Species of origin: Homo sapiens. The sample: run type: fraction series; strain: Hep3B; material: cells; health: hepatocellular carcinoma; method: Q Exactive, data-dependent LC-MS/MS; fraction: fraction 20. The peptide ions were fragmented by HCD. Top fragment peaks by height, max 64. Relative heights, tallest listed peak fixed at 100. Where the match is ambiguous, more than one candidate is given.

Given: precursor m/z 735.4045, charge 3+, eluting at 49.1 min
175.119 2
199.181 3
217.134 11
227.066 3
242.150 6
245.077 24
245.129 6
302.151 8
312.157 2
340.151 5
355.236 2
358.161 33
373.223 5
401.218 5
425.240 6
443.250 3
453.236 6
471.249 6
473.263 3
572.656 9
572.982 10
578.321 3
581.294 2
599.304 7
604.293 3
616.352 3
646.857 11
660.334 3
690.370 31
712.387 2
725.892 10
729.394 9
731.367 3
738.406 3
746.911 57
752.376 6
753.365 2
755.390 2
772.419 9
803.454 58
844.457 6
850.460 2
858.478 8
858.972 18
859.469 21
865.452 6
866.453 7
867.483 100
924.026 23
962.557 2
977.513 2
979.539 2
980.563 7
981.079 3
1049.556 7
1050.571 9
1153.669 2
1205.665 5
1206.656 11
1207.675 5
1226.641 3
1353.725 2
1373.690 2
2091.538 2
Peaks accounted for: 175.119 [y1], 772.419 [y7], 578.321 [y10²⁺], 646.857 [y11²⁺], 690.370 [y12²⁺], 746.911 [y13²⁺], 803.454 [y14²⁺], 867.483 [y15²⁺], 924.026 [y16²⁺], 616.352 [y16³⁺], 980.563 [y17²⁺], 245.077 [b2], 358.161 [b3], 471.249 [b4], 599.304 [b5], 712.387 [b6], 1049.556 [b9], 755.390 [y7-NH3], 738.406 [y13-NH3²⁺], 858.478 [y15-H2O²⁺], 858.972 [y15-NH3²⁺], 227.066 [b2-H2O], 340.151 [b3-H2O], 453.236 [b4-H2O], 581.294 [b5-H2O], 443.250 [a4], 729.394 [precursor-H2O³⁺], 242.150 [IQ internal], 355.236 [LIQ internal], 859.469 [y15-NH3²⁺+i]
Call: EDLIQIISHNLRPGLC[Carbamidomethyl]LGR - 99%
Elemental formula: C95H162N30O28S
Monoisotopic mass: 2203.1896 Da
Precursor error: +1.0 ppm
Bond coverage: 10 of 18
Protein match: Midasin (MDN1, Q9NU22)
Protein's organism: Homo sapiens